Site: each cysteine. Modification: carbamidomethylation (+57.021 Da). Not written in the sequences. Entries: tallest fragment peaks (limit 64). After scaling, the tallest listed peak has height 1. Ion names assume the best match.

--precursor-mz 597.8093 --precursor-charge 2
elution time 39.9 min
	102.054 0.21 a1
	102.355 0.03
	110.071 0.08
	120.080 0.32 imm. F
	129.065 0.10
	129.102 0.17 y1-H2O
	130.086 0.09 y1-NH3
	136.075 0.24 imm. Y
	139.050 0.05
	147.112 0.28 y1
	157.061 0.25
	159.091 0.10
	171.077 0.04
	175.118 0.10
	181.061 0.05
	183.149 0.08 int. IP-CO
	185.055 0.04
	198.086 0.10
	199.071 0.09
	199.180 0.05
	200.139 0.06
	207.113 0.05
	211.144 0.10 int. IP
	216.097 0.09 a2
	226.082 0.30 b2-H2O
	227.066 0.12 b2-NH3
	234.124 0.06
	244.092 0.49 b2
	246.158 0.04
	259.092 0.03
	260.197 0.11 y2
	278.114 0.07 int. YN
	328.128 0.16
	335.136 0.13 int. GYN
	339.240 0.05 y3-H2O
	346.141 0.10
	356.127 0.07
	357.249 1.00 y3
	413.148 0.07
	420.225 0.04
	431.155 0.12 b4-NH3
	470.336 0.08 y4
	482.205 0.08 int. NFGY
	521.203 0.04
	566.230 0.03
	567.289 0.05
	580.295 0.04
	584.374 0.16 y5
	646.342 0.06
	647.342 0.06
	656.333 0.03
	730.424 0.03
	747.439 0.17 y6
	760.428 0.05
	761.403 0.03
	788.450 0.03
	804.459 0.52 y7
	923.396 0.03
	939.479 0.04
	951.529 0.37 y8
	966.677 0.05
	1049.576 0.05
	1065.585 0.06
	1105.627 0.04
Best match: [Acetyl]-SNFGYNIPLK
ID confidence: confident, 99%
Chemical formula: C56H83N13O16 | Calculated monoisotopic mass: 1193.6081 Da | Precursor mass error: -3.4 ppm | Bonds covered: 8 of 9 | Protein: Proteasome subunit alpha type-3 (PSMA3, P25788)

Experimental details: Sample: Homo sapiens. The digest was prepared with trypsin. The technique used to fragment the peptides was HCD.